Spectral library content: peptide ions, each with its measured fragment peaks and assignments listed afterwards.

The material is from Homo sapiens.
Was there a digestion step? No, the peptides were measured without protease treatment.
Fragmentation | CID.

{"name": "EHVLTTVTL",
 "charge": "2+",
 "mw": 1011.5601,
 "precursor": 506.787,
 "m_z": [151.134, 157.134, 185.128, 185.165, 213.160, 215.139, 228.134, 229.118, 233.150, 245.186, 246.145, 277.118, 342.202, 345.213, 397.247, 405.218, 415.242, 423.230, 427.280, 428.215, 431.719, 432.236, 440.724, 441.240, 441.277, 458.297, 479.260, 479.772, 484.793, 485.222, 488.262, 488.778, 489.290, 544.292, 556.307, 580.311, 586.392, 669.393, 681.356, 715.435, 762.416, 768.462, 774.411, 778.392, 779.394, 780.426, 783.462, 793.460, 800.487, 829.478, 863.462, 880.446, 881.470, 881.550, 882.491],
 "RelativeIntensity": [2, 2, 1, 1, 1, 1, 1, 2, 9, 1, 7, 1, 1, 1, 1, 1, 2, 2, 2, 1, 2, 4, 4, 8, 3, 1, 1, 3, 1, 2, 2, 7, 100, 1, 1, 2, 2, 3, 2, 2, 4, 22, 1, 1, 2, 14, 1, 1, 3, 12, 2, 2, 5, 3, 5],
 "ion": ["", "", "", "", "", "y2-H2O", "", "", "y2", "", "", "", "", "", "", "", "", "", "", "", "", "b8-H2O²⁺", "", "b8²⁺", "", "", "b4", "", "", "", "", "", "", "", "", "b5", "", "", "b6", "", "b7-H2O", "", "", "", "", "b7", "", "", "", "", "b8-H2O", "", "b8", "", ""]}
Chance of being right: 99%

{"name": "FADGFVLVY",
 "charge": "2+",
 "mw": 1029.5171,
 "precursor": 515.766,
 "m_z": [145.803, 147.850, 150.957, 151.028, 151.036, 151.048, 151.057, 151.067, 151.077, 151.089, 151.100, 151.110, 151.121, 151.130, 151.151, 164.878, 165.054, 175.319, 178.251, 179.549, 182.081, 209.092, 221.083, 249.264, 266.750, 277.012, 277.030, 281.150, 307.696, 358.105, 394.232, 435.223, 437.954, 454.060, 485.540, 489.529, 490.126, 493.300, 497.021, 498.223, 498.324, 498.533, 501.019, 504.691, 538.229, 538.914, 548.053, 551.454, 596.375, 637.296, 750.380, 810.494, 822.581, 849.449, 882.992],
 "RelativeIntensity": [3, 3, 3, 3, 4, 3, 4, 5, 7, 43, 13, 5, 5, 4, 4, 3, 7, 3, 38, 3, 37, 4, 3, 4, 3, 3, 4, 11, 4, 6, 15, 5, 3, 4, 4, 4, 4, 27, 6, 11, 4, 3, 8, 3, 32, 4, 6, 6, 7, 30, 13, 4, 6, 100, 4],
 "ion": ["", "", "", "", "", "", "", "", "", "", "", "", "", "", "", "", "", "", "", "", "y1", "", "", "", "", "", "", "y2", "", "", "y3", "", "", "", "", "", "", "y4", "", "", "", "", "", "", "b5", "", "", "", "", "b6", "b7", "", "", "b8", ""]}
Chance of being right: 99%